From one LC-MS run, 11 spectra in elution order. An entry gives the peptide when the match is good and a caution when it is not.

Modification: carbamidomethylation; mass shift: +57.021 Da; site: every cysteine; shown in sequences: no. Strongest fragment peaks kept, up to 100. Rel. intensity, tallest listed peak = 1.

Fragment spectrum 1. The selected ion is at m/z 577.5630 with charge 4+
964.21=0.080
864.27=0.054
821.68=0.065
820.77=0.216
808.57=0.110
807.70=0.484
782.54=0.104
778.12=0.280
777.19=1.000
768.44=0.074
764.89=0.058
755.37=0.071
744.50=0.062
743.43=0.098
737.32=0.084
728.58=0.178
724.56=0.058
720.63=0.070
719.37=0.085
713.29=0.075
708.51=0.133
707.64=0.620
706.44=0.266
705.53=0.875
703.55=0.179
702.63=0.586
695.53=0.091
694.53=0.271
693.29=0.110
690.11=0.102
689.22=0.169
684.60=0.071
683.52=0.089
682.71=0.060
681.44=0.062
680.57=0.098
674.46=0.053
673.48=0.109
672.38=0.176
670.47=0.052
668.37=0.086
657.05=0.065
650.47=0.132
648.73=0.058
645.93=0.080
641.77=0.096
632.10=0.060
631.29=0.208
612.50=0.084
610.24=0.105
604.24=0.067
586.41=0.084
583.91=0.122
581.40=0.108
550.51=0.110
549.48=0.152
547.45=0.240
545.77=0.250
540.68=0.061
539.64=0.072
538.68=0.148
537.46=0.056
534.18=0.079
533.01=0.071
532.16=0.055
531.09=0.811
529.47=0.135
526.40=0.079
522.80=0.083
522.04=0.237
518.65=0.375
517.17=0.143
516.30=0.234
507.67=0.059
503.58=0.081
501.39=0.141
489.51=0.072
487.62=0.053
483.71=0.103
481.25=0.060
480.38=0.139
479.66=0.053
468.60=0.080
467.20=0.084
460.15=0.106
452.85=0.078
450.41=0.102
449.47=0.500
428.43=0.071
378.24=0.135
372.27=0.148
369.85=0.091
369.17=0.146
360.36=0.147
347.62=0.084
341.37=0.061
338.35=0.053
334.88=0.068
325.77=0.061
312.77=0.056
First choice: HRGDTTSPSRPPGGPIITVHPK
Match confidence: confident
Molecular formula: C100H163N33O30; Theoretical neutral mass: 2306.2244 Da; Measured neutral mass: 2306.223 Da
Identified fragments:
* 378.24 = b7^2+
* 480.38 = y4
* 518.65 = y15^3+
* 581.40 = y5
* 668.37 = b6
* 694.53 = y6
* 695.53 = y6 isotope
* 702.63 = b14^2+
* 728.58 = y14^2+
* 737.32 = b7-18
* 755.37 = b7
* 777.19 = y15^2+
* 807.70 = b16^2+ or y7
* 820.77 = y16^2+
* 964.21 = b19^2+

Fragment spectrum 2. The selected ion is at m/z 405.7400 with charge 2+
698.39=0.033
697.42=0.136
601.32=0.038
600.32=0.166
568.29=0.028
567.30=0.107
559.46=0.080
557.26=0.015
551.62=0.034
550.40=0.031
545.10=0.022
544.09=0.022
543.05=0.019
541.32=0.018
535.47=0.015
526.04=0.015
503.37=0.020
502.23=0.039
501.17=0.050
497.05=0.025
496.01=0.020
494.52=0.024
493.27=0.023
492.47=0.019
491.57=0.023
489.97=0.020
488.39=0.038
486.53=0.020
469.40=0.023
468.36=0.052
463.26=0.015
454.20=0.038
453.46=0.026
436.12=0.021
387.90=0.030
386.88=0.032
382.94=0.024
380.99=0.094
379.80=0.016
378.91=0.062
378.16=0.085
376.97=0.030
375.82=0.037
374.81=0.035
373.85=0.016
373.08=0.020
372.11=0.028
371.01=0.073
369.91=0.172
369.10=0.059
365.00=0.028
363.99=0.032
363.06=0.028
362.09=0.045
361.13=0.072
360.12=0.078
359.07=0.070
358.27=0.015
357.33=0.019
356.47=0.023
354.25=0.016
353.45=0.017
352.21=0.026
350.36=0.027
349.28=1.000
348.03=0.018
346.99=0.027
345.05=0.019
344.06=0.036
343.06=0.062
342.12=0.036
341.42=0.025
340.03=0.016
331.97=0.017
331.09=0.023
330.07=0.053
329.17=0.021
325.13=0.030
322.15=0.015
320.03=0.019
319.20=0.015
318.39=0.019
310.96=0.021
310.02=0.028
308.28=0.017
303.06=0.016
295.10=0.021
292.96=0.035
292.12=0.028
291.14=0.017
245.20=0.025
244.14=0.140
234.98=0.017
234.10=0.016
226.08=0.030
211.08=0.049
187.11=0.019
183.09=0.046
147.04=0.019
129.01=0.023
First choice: LPGGLEPK
Match confidence: fairly confident
Molecular formula: C37H63N9O11; Theoretical neutral mass: 809.4647 Da; Measured neutral mass: 809.465 Da
Identified fragments:
* 183.09 = a2
* 211.08 = b2
* 244.14 = y2
* 325.13 = b4
* 349.28 = y7^2+
* 567.30 = b6
* 568.29 = b6 isotope
* 600.32 = y6
* 601.32 = y6 isotope
* 697.42 = y7
* 698.39 = y7 isotope

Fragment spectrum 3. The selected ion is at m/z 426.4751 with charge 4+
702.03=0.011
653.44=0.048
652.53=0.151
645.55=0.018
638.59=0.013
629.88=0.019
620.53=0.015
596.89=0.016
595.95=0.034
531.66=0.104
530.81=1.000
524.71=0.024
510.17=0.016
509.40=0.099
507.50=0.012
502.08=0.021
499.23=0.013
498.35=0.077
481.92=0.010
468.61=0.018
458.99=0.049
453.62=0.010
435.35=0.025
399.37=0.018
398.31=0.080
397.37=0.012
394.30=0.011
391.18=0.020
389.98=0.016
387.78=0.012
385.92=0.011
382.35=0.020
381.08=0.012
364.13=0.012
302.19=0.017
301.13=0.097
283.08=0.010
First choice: IPSM(+15.99)PM(+15.99)HHINLVPGK
Match confidence: confident
Molecular formula: C75H123N21O20S2; Theoretical neutral mass: 1701.8695 Da; Measured neutral mass: 1701.871 Da
Identified fragments:
* 301.13 = y3
* 435.35 = b11^3+
* 498.35 = y13^3+
* 530.81 = y14^3+
* 595.95 = b10^2+
* 652.53 = b11^2+

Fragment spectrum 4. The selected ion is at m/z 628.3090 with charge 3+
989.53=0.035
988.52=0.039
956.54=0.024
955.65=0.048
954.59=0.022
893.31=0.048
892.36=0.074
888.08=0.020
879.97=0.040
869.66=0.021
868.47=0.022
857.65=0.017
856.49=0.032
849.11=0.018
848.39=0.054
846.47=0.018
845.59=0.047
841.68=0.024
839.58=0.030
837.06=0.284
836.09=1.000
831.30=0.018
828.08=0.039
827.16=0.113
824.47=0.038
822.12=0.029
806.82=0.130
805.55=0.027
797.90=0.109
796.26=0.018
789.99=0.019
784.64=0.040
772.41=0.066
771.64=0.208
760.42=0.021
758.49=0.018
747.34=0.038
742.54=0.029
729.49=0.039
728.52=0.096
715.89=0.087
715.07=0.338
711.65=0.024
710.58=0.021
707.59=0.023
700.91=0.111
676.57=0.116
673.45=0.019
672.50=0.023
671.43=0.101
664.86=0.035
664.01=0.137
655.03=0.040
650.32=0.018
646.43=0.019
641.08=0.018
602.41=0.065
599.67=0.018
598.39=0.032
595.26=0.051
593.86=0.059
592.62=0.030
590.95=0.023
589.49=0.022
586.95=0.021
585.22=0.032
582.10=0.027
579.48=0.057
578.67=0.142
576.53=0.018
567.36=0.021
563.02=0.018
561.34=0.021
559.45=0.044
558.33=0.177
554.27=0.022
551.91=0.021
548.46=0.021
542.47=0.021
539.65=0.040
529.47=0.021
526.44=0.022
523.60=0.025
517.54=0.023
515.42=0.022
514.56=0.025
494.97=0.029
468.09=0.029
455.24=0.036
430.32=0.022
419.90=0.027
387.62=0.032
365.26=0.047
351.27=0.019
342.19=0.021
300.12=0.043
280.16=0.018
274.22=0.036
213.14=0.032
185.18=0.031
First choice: VLELSESHPDSGEQTVR
Match confidence: fairly confident
Molecular formula: C78H127N23O31; Theoretical neutral mass: 1881.9068 Da; Measured neutral mass: 1881.905 Da
Identified fragments:
* 185.18 = a2
* 213.14 = b2
* 274.22 = y2
* 342.19 = b3
* 455.24 = b4
* 542.47 = b5
* 671.43 = b6 or y12^2+
* 715.07 = y13^2+
* 771.64 = y14^2+
* 827.16 = y15-18^2+
* 836.09 = y15^2+
* 988.52 = y9

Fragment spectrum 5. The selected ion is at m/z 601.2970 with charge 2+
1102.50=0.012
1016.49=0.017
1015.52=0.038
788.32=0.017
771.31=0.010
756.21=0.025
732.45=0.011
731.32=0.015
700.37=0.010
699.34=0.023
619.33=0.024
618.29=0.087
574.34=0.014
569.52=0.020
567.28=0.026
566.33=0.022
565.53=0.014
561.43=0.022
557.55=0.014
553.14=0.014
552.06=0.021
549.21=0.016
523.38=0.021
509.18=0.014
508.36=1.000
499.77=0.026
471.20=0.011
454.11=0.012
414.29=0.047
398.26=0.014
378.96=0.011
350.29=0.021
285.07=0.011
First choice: VSATSTFSHHK
Match confidence: tentative
Measured neutral mass: 1200.579 Da
Identified fragments:
* 508.36 = y4
* 509.18 = y4 isotope
* 552.06 = y10^2+
* 756.21 = y6
* 1015.52 = y9
* 1016.49 = y9 isotope

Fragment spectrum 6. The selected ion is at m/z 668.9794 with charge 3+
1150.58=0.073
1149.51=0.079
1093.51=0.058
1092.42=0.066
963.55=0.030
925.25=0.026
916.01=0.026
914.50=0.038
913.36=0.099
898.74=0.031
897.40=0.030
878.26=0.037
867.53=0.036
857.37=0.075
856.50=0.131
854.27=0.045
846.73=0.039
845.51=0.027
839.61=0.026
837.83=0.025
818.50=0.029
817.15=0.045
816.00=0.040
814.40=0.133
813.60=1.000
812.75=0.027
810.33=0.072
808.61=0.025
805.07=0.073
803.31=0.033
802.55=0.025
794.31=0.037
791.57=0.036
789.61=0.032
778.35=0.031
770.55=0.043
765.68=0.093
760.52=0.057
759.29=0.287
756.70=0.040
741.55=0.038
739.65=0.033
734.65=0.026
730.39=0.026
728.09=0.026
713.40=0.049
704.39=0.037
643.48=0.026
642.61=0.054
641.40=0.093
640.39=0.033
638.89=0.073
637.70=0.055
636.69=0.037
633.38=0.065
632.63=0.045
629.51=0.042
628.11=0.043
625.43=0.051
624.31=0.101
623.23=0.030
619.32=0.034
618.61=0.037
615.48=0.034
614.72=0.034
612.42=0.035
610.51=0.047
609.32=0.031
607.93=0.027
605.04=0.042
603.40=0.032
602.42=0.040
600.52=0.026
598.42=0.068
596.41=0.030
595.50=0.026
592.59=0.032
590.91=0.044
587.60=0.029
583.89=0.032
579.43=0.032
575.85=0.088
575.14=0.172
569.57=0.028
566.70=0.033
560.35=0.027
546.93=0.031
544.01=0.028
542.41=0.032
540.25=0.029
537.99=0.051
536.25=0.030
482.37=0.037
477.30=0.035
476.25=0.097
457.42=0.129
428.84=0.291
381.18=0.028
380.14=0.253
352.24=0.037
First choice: GPPGAPGEM(+15.99)GPQGPPGEPGFR
Match confidence: fairly confident
Molecular formula: C87H129N25O28S; Theoretical neutral mass: 2003.9160 Da; Measured neutral mass: 2003.916 Da
Identified fragments:
* 380.14 = b5
* 381.18 = b5 isotope
* 428.84 = y8^2+
* 457.42 = y9^2+
* 476.25 = y4
* 575.14 = b13^2+
* 759.29 = y7
* 765.68 = b17^2+
* 810.33 = b9
* 813.60 = y16^2+
* 856.50 = y8
* 857.37 = y8 isotope
* 913.36 = y9
* 914.50 = y9 isotope
* 1092.42 = b12
* 1149.51 = b13

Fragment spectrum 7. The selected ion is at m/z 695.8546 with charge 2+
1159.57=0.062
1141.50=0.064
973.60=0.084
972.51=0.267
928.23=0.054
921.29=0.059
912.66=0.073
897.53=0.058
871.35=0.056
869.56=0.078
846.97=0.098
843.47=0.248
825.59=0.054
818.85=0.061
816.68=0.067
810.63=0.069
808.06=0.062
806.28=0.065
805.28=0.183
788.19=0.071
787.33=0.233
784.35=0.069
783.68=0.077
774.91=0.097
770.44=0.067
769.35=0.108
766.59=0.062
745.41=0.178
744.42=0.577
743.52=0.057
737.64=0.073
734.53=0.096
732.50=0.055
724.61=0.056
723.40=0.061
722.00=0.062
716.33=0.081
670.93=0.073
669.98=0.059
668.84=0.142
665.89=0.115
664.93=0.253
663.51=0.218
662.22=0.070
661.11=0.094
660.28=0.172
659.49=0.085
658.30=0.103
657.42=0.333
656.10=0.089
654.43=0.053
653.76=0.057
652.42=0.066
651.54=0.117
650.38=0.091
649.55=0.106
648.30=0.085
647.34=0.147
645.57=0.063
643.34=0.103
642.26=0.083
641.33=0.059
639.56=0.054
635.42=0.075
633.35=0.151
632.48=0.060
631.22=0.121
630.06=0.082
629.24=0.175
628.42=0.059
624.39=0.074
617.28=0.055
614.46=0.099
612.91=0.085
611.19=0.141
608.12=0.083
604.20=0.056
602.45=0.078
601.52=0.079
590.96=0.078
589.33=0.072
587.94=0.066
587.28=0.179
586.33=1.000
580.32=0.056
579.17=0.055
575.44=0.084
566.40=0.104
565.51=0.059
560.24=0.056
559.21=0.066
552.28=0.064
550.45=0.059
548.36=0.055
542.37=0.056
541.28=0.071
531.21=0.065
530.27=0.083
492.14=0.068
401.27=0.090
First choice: SMTVEVSAPSGIGR
Match confidence: confident
Molecular formula: C57H99N17O21S; Theoretical neutral mass: 1389.6922 Da; Measured neutral mass: 1389.695 Da
Identified fragments:
* 401.27 = b4-18
* 530.27 = b5-18
* 548.36 = b5
* 586.33 = y6
* 587.28 = y6 isotope
* 629.24 = b6-18
* 630.06 = b6-18 isotope
* 647.34 = b6
* 657.42 = y7
* 658.30 = y7 isotope
* 716.33 = b7-18
* 744.42 = y8
* 745.41 = y8 isotope
* 787.33 = b8-18
* 788.19 = b8-18 isotope
* 805.28 = b8
* 806.28 = b8 isotope
* 843.47 = y9
* 972.51 = y10
* 973.60 = y10 isotope
* 1141.50 = b12-18
* 1159.57 = b12

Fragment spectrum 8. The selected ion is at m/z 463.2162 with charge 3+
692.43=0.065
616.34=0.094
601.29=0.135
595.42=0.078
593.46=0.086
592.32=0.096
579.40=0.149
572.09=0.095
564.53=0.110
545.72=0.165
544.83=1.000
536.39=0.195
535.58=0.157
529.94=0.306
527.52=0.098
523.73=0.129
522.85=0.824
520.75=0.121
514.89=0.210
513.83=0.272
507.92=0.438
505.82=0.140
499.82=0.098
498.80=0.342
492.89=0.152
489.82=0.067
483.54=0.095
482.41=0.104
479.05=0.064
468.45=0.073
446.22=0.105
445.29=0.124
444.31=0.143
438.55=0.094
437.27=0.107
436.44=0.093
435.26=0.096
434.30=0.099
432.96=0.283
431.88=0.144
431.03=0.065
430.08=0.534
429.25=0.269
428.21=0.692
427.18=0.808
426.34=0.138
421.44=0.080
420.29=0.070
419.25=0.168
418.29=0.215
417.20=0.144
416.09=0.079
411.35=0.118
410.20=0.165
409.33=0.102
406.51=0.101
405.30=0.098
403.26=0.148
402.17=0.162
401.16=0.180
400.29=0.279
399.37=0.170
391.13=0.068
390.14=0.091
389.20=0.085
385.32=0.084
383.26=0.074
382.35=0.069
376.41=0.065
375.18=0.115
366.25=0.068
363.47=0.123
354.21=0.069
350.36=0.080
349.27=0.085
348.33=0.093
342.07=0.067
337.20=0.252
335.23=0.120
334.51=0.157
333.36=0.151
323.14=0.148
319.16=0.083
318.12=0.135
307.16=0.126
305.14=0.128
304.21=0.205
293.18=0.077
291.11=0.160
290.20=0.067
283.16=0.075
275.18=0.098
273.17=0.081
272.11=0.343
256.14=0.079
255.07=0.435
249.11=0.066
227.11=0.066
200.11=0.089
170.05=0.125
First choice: M(+15.99)LSSTAMYSAPGR
Match confidence: fairly confident
Alternative assignments: MLSSTAM(+15.99)YSAPGR, doubtful
Too few site-determining ions to place the modification firmly.
Molecular formula: C57H94N16O20S2; Theoretical neutral mass: 1386.6272 Da; Measured neutral mass: 1386.627 Da
Identified fragments (best match):
* 304.21 = b6^2+
* 400.29 = y4
* 427.18 = y8^2+
* 520.75 = y10^2+
* 536.39 = b5
* 564.53 = y11^2+

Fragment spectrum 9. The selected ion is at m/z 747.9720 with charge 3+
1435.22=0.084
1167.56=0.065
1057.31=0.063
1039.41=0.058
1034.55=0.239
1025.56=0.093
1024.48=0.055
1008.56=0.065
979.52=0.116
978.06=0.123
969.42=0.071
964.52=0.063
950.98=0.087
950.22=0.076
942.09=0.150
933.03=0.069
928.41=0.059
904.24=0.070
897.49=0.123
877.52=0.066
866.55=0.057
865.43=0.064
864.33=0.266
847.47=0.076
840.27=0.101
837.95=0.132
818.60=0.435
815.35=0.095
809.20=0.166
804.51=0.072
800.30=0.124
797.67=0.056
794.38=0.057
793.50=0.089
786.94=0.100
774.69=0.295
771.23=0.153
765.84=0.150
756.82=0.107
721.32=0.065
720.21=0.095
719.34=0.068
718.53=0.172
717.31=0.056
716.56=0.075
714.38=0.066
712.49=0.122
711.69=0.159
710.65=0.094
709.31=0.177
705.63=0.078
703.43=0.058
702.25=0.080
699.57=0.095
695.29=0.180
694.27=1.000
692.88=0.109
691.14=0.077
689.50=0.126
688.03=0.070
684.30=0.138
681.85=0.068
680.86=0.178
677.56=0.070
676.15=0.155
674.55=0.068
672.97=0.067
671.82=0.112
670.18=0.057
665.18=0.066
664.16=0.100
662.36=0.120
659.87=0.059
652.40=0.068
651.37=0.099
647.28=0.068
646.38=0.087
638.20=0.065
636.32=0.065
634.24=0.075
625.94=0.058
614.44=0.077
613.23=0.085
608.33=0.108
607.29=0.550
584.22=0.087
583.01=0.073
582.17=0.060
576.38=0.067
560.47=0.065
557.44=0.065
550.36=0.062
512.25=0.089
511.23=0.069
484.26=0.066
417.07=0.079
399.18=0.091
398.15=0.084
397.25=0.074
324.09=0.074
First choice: YCSSDGTSGCSTDGLSGDFLR
Match confidence: confident
Molecular formula: C89H136N26O38S2; Theoretical neutral mass: 2240.8950 Da; Measured neutral mass: 2240.894 Da
Identified fragments:
* 324.09 = b2
* 550.36 = y4
* 584.22 = y11^2+
* 607.29 = y5
* 608.33 = y5 isotope
* 613.23 = b5
* 664.16 = y12^2+
* 670.18 = b6
* 680.86 = b13-18^2+
* 692.88 = y13^2+
* 694.27 = y6
* 695.29 = y6 isotope
* 709.31 = b14-18^2+
* 718.53 = b14^2+
* 765.84 = b15-18^2+
* 771.23 = b7
* 774.69 = b15^2+
* 786.94 = y15^2+
* 815.35 = y16^2+
* 818.60 = b16^2+
* 837.95 = b17-18^2+
* 840.27 = b8-18
* 864.33 = y8
* 865.43 = y8 isotope
* 904.24 = b18^2+
* 950.98 = y19-18^2+
* 978.06 = b19^2+
* 979.52 = y9
* 1025.56 = b20-18^2+
* 1034.55 = b20^2+
* 1057.31 = b10-18
* 1167.56 = y11

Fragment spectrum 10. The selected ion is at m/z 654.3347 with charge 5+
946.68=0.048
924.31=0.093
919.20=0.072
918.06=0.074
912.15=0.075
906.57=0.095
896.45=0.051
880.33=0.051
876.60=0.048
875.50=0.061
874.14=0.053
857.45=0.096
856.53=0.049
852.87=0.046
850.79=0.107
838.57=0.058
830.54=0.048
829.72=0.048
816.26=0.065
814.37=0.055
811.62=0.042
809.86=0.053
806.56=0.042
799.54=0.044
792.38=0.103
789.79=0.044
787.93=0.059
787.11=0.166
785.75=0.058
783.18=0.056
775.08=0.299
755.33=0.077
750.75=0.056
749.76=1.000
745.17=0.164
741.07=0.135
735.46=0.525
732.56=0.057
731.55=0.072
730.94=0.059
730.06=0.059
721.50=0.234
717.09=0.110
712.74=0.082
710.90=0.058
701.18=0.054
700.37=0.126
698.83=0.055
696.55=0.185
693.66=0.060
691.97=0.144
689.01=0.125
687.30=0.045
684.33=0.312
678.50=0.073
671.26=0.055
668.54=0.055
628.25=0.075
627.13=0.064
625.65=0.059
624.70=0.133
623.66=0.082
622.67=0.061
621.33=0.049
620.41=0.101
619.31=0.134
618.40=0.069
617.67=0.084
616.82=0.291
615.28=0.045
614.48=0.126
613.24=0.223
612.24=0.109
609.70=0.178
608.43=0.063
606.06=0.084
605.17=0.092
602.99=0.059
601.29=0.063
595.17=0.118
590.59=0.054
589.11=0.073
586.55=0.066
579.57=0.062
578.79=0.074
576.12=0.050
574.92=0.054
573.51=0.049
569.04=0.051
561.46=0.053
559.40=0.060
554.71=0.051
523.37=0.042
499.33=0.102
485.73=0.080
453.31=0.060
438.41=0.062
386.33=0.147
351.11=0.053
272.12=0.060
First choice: DGTGGVTGHFTFTLHLETPKPSISSSNLNPR
Match confidence: confident
Molecular formula: C143H223N41O47; Theoretical neutral mass: 3266.6320 Da; Measured neutral mass: 3266.637 Da
Identified fragments:
* 272.12 = y2
* 386.33 = y3
* 499.33 = y4
* 613.24 = y5
* 696.55 = b14^2+
* 700.37 = y6
* 701.18 = y6 isotope
* 749.76 = y14^2+
* 857.45 = y8-17

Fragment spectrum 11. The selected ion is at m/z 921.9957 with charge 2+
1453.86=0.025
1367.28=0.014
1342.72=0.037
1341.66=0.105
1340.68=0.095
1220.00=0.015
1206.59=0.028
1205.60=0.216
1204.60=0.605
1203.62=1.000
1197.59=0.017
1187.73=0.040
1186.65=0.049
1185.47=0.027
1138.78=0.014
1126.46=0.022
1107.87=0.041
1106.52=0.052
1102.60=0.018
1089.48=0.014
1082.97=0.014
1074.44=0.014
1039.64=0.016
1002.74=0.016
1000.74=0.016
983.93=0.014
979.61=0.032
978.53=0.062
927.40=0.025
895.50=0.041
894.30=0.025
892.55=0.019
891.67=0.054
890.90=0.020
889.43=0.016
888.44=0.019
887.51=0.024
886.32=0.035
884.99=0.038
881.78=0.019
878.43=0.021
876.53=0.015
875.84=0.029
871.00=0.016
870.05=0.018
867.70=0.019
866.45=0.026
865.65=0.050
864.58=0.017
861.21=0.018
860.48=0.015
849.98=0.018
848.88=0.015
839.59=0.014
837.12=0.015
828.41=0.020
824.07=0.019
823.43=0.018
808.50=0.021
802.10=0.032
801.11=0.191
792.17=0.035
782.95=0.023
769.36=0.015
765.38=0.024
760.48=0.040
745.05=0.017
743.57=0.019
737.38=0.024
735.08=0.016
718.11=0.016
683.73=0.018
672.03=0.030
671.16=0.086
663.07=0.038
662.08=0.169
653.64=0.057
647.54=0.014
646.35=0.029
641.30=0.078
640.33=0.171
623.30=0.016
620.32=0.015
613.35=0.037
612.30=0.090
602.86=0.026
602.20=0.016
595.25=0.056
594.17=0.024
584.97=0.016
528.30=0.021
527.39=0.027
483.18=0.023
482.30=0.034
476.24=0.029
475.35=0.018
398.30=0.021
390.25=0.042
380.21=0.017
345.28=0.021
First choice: IEFIHPQAFNGLTSLR
Match confidence: confident
Molecular formula: C85H131N23O23; Theoretical neutral mass: 1841.9788 Da; Measured neutral mass: 1841.977 Da
Identified fragments:
* 390.25 = b3
* 476.24 = y4
* 612.30 = a5
* 640.33 = b5
* 641.30 = b5 isotope
* 646.35 = y6
* 647.54 = y6 isotope
* 662.08 = y12-18^2+
* 671.16 = y12^2+
* 737.38 = b6
* 760.48 = y7
* 801.11 = y14^2+
* 978.53 = y9
* 979.61 = y9 isotope
* 1106.52 = y10
* 1186.65 = y11-17
* 1187.73 = y11-17 isotope
* 1203.62 = y11
* 1204.60 = y11 isotope
* 1340.68 = y12
* 1453.86 = y13

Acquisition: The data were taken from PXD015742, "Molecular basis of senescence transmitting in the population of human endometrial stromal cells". The sample is from Homo sapiens. Enzyme used for proteolysis: trypsin. MS/MS acquired on LTQ Orbitrap Velos. The fragment scans are low resolution (about ±0.5 m/z).